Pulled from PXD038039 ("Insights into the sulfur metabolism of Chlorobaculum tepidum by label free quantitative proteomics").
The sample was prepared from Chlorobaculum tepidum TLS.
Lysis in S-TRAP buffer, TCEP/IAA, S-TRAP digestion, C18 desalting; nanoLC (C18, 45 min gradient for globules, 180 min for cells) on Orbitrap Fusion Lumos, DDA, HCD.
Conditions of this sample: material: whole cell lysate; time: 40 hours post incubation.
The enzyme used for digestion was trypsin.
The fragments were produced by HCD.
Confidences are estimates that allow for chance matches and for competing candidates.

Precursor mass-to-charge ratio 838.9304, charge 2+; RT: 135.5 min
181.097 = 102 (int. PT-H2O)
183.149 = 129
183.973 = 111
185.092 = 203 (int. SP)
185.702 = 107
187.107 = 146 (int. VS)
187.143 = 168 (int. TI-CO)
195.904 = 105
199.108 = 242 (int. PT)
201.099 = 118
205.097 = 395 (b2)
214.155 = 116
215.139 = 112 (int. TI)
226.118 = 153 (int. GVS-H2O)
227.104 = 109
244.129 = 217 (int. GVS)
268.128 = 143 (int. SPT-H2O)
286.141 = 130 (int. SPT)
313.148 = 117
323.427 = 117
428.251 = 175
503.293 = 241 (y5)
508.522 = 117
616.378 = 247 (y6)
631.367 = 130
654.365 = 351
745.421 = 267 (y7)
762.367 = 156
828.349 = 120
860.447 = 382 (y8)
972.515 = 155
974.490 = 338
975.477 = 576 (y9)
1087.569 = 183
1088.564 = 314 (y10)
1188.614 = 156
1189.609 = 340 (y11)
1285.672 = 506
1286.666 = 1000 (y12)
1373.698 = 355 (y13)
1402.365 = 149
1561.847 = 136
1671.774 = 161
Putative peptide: FGVSPTIN(deam)DELSAGLR 0.99
PTMs: deamidation on N8
Calculated monoisotopic mass: 1675.8417 Da
Precursor error: +2.7 ppm
Explained intensity: 60%
Cleavages seen: 10 of 15
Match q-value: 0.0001
Observed mass: 1675.846 Da